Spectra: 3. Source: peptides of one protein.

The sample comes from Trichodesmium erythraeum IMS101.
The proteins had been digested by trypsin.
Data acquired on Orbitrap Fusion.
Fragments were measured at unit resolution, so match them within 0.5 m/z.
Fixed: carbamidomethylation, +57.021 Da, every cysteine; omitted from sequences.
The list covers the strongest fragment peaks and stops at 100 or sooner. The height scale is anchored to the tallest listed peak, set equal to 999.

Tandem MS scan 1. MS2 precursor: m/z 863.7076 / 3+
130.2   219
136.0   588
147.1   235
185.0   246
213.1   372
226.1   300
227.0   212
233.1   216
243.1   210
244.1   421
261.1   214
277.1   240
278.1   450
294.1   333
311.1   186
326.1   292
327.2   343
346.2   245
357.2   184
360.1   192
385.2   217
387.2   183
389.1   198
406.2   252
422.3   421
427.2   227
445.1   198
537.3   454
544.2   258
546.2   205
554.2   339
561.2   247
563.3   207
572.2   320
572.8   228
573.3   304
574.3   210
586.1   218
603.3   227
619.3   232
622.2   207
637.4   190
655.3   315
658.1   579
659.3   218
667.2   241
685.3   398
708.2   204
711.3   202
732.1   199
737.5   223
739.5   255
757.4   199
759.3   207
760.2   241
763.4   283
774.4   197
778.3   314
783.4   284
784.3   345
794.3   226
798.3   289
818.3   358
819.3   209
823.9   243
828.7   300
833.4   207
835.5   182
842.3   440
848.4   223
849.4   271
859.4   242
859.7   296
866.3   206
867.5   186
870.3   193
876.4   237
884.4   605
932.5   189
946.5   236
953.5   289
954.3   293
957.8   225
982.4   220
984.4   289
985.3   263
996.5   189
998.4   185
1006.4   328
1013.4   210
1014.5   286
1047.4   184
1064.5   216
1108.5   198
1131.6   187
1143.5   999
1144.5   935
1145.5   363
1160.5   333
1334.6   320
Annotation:
147.1	y1
294.1	y2
422.3	y3
537.3	y4
783.4	y6
884.4	y7
1013.4	y8
1160.5	y9
998.4	y16^2+
278.1	b2
406.2	b3
658.1	b11^2+
277.1	y2-17
619.3	y5-17
996.5	y8-17
389.1	b3-17
136.0	immonium Y
Best candidate: YNQTSSQNEDM[Oxidation]DFETFVDKFK - 0.99

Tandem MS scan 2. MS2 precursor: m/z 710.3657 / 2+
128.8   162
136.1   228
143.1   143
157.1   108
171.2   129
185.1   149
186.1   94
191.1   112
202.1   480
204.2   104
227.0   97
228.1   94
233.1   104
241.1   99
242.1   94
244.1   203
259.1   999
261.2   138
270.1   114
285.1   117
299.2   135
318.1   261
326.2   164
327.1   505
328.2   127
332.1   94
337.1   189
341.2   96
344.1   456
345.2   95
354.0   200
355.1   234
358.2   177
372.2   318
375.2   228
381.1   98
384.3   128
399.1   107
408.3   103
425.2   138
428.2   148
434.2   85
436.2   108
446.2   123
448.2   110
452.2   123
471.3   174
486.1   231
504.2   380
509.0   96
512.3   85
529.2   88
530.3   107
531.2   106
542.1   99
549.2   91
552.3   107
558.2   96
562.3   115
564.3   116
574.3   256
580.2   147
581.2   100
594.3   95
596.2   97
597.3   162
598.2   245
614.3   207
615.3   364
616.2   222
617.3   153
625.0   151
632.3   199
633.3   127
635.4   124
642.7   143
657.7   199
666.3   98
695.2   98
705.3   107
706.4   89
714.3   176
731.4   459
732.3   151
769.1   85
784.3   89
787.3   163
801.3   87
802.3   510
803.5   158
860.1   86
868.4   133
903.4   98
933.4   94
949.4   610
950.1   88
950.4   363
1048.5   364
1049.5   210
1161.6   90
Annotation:
261.2	y2
375.2	y3
504.2	y4
632.3	y5
731.4	y6
802.3	y7
949.4	y8
1048.5	y9
1161.6	y10
202.1	b2
259.1	b3
372.2	b4
471.3	b5
244.1	y2-17
358.2	y3-17
615.3	y5-17
241.1	b3-18
355.1	b4-17
344.1	a4
732.3	y6 13C
803.5	y7 13C
1049.5	y9 13C
Best candidate: SNGLVFAVQENNK - 0.99

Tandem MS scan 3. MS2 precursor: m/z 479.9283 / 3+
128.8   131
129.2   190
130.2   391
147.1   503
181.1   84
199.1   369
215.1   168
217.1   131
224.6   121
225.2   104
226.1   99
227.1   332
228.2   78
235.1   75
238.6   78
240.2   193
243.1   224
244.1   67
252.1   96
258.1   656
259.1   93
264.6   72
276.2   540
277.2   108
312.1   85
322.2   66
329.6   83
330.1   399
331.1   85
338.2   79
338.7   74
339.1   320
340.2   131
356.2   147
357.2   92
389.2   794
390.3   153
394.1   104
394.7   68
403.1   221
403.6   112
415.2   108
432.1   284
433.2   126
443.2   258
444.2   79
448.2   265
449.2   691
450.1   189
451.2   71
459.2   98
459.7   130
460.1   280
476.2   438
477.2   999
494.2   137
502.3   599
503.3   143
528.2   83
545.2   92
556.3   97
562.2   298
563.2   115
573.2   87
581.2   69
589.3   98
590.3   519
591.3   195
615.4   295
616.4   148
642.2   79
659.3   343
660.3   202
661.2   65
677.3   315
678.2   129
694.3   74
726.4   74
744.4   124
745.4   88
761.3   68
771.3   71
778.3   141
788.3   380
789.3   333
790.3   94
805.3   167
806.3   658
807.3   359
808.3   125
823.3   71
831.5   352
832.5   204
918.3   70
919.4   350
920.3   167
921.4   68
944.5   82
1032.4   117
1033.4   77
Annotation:
147.1	y1
276.2	y2
389.2	y3
502.3	y4
615.4	y5
744.4	y6
831.5	y7
944.5	y8
243.1	b2
494.2	b4
694.3	b6
823.3	b7
476.2	b4-18
477.2	b4-17
590.3	b5-17
338.7	b6-18^2+
805.3	b7-18
918.3	b8-18
215.1	a2
589.3	b5-18 or y10-18^2+
390.3	y3 13C
503.3	y4 13C
591.3	b5-17 13C
616.4	y5 13C
832.5	y7 13C
Best candidate: QNNHISELLLEK - 0.99

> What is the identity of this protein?
Uncharacterized protein (Tery_3159, Q10ZN7).

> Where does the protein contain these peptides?
YNQTSSQNEDMDFETFVDKFK (105-125), QNNHISELLLEK (154-165), SNGLVFAVQENNK (172-184).

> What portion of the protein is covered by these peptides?
46/191 residues (24%).